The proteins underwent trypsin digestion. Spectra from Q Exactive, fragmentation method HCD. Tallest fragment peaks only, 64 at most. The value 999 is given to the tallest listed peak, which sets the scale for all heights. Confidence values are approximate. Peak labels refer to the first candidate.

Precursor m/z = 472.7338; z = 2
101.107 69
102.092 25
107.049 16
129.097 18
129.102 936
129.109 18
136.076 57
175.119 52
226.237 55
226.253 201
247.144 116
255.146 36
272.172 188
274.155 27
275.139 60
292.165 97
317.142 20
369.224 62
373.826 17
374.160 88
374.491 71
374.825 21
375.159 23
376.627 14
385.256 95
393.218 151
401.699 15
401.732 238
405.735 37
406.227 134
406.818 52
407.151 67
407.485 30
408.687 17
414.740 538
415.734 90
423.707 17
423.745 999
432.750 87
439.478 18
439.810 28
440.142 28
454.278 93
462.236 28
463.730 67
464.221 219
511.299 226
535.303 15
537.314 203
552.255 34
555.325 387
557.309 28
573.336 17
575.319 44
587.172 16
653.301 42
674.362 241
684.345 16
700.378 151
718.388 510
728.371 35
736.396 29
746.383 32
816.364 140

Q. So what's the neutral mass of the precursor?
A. 943.453 Da, from (m/z − 1.00728) × 2.

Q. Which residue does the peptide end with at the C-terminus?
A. Arginine (R)

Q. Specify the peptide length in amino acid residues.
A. The peptide is 7 residues long.

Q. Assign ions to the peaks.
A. 101.107 [a1], 136.076 [imm(Y)], 175.119 [y1], 255.146 [y2-NH3], 272.172 [y2], 274.155 [b2-H2O], 275.139 [b2-NH3], 292.165 [b2], 385.256 [y3], 408.687 [y6++], 423.745 [prec-H3PO4++], 454.278 [y4-H3PO4], 462.236 [b4-H3PO4], 463.730 [prec-H2O++], 464.221 [prec-NH3++], 552.255 [y4], 555.325 [y5-H3PO4], 575.319 [b5-H3PO4], 653.301 [y5], 718.388 [y6-H3PO4], 816.364 [y6]

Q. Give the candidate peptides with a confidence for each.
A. KYTS(+79.97)LPR (99%)

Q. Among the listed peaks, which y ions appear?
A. y1, y2, y3, y4, y5 and y6.

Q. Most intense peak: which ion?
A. m/z 423.745 is assigned as prec-H3PO4++, that is, the whole peptide after loss of phosphoric acid.